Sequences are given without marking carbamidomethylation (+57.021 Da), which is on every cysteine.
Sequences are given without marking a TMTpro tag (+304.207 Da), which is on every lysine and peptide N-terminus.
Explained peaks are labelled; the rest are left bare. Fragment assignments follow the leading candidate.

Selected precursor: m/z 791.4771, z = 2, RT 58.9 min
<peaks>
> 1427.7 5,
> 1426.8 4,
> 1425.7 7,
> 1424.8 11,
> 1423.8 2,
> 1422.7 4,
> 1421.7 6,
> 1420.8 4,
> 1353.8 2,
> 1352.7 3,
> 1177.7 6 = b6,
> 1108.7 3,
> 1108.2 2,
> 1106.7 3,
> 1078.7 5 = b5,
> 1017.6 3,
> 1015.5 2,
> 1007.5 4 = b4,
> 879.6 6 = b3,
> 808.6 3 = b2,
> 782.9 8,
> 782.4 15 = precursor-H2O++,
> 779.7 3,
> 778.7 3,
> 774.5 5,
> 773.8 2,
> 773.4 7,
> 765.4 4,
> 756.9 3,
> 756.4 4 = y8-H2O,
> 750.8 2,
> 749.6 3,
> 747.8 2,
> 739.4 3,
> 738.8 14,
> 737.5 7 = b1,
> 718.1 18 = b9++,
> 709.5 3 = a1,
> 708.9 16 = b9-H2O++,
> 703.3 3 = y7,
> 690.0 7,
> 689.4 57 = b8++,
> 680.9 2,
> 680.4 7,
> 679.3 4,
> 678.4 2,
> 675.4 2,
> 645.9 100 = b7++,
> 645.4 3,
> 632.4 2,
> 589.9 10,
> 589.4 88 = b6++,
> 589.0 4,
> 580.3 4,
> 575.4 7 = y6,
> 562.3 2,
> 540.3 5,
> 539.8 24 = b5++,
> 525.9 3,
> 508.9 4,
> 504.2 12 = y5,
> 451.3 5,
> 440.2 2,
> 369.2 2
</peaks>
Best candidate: KAAQAVLSGE
Certainty: high, 99%
Modifications: only the fixed ones | Formula: C57[13C]14H122N14[15N]4O21 | Calculated monoisotopic mass: 1580.9383 Da | Error: +0.8 ppm | Protein's organism: Streptomyces formicae | Neutral mass: 1580.940 Da | Stretches of unproven order: none

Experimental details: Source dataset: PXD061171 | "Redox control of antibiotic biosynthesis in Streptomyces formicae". The sample was obtained from Streptomyces formicae. Experimental condition: material: whole-cell biomass; medium: SFM agar; time: 5 days growth. Protease used: trypsin. Precursors were fragmented using CID; instrument: Orbitrap Eclipse. The fragment scans are low resolution (about ±0.5 m/z).